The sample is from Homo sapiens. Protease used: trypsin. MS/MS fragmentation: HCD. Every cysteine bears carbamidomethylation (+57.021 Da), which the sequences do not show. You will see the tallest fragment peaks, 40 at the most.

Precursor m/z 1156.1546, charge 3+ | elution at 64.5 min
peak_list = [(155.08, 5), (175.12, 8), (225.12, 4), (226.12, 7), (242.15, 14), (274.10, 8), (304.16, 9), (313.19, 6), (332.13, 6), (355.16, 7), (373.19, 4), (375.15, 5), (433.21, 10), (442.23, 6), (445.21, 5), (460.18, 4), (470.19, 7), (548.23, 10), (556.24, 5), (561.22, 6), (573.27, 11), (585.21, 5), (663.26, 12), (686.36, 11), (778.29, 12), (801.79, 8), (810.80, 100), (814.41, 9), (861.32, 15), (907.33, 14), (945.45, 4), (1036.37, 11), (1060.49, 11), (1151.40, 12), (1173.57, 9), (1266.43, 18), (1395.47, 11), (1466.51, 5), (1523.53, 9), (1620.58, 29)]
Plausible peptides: {"LQAEMLQMDLIDATGDTPGAEDDEEDDDEER": "99%"}
Formula: C138H216N36O64S2; Monoisotopic mass: 3465.4195 Da; Error: +6.5 ppm; Explained intensity: 98%; Residues the ladder does not order: L1-Q2, I11-D16
Annotation:
- 155.08: int(PG)
- 175.12: y1
- 225.12: b2-NH3
- 226.12: int(PGA)
- 242.15: b2
- 274.10: int(TGD)
- 304.16: y2
- 313.19: b3
- 332.13: int(AEM)
- 355.16: int(PGAE)
- 373.19: int(MLQ)
- 375.15: int(TGDT)
- 433.21: y3
- 442.23: b4
- 445.21: int(AEML)
- 470.19: int(PGAED)
- 548.23: y4
- 556.24: b5-NH3
- 573.27: b5
- 585.21: int(PGAEDD)
- 663.26: y5
- 686.36: b6
- 778.29: y6
- 801.79: y14-H2O²⁺
- 810.80: y14²⁺
- 814.41: b7
- 861.32: y15²⁺
- 907.33: y7
- 945.45: b8
- 1036.37: y8
- 1060.49: b9
- 1151.40: y9
- 1173.57: b10
- 1266.43: y10
- 1395.47: y11
- 1466.51: y12
- 1523.53: y13
- 1620.58: y14